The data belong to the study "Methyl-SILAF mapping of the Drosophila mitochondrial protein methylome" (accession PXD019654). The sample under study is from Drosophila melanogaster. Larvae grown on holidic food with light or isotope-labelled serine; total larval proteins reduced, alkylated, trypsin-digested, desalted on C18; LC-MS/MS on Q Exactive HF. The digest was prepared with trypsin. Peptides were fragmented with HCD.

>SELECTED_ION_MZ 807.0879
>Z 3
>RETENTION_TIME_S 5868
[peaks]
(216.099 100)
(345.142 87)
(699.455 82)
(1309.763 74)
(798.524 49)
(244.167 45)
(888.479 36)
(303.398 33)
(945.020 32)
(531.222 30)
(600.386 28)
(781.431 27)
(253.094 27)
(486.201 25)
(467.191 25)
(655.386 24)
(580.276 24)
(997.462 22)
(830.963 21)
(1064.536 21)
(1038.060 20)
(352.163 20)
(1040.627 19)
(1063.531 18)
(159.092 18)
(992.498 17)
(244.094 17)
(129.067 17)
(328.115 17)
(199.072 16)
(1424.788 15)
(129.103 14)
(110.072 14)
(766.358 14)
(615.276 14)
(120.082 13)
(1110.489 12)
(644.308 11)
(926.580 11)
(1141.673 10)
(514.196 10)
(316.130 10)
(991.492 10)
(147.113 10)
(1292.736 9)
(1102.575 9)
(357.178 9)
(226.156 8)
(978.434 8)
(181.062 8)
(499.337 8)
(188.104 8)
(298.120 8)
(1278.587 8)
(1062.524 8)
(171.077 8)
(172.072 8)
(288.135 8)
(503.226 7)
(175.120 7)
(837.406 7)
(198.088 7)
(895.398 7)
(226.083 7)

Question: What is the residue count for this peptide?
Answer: 21 residues.

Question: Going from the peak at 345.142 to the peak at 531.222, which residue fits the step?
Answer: With a residue mass of 186.079, tryptophan (W) matches the gap of 186.080.

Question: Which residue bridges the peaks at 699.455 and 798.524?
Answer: The residue matching the gap of 99.069 is valine (V), residue mass 99.068.

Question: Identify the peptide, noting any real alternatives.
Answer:
1) TNEWIDVHDPATNQVVTRVPK (confidence 99%)

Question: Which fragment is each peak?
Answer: 110.072 is H immonium | 129.103 is y1-H2O | 147.113 is y1 | 159.092 is W immonium | 188.104 is a2 | 198.088 is b2-H2O | 199.072 is b2-NH3 | 216.099 is b2 | 226.083 is int NE-H2O | 226.156 is y2-H2O | 244.094 is int NE | 244.167 is y2 | 253.094 is int HD | 288.135 is int EW-CO | 298.120 is int EW-H2O | 316.130 is int EW | 328.115 is b3-NH3 | 345.142 is b3 | 352.163 is int DVH | 467.191 is int DVHD | 499.337 is y4 | 503.226 is a4 | 514.196 is b4-NH3 | 531.222 is b4 | 600.386 is y5 | 644.308 is b5 | 655.386 is y12²⁺ | 699.455 is y6 | 781.431 is y14²⁺ | 798.524 is y7 | 830.963 is y15²⁺ | 888.479 is y16²⁺ | 926.580 is y8 | 945.020 is y17²⁺ | 978.434 is b8-NH3 | 1038.060 is y18²⁺ | 1040.627 is y9 | 1102.575 is y19²⁺ | 1110.489 is b9 | 1141.673 is y10 | 1278.587 is b11 | 1292.736 is y12-NH3 | 1309.763 is y12 | 1424.788 is y13

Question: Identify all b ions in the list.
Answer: b2, b3, b4, b5, b9 and b11.

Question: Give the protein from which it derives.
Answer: Probable methylmalonate-semialdehyde/malonate-semialdehyde dehydrogenase [acylating], mitochondrial (CG17896, Q7KW39), residues 39 to 59; it is shared, with other genes numbering 1.

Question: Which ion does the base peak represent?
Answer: At m/z 216.099 the ion is b2, which denotes the first 2 residues (TN), charge 1+.

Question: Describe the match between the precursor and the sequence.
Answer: Calc. m/z 807.0837, error +5.2 ppm.